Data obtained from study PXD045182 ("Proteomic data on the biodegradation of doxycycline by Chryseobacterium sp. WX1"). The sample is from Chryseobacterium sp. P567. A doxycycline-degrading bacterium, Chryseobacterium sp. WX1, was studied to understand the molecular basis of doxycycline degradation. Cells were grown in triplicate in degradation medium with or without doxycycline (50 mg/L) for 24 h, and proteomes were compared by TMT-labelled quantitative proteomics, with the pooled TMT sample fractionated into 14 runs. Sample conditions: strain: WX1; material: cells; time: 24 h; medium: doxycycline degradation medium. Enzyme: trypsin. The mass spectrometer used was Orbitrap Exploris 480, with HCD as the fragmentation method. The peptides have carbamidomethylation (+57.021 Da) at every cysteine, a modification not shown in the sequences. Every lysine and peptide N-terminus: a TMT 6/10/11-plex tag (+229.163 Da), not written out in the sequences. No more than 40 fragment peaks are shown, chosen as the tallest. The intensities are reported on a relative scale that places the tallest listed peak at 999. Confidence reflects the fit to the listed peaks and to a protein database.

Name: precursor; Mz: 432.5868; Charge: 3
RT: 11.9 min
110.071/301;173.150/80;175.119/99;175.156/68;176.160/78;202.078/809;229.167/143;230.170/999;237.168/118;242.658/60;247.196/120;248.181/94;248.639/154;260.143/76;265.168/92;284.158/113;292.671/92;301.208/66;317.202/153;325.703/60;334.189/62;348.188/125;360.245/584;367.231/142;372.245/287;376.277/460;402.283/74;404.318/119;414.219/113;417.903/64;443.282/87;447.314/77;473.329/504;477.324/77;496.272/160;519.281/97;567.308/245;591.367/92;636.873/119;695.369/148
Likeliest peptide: HEAQQPK
Confidence in the match: very high
PTMs: only the fixed ones | Monoisotopic mass: 1294.7399 Da | Precursor error: -1.0 ppm | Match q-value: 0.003 | Residues whose order the peaks leave open: none
Fragment ions: 230.170 is whole tag | 473.329 is y2 | 376.277 is y1 | 110.071 is Imm-H | 567.308 is b3 | 496.272 is b2 | 248.639 is b2++ | 695.369 is b4 | 367.231 is b1 | 348.188 is b4++ | 237.168 is y2++ | 284.158 is b3++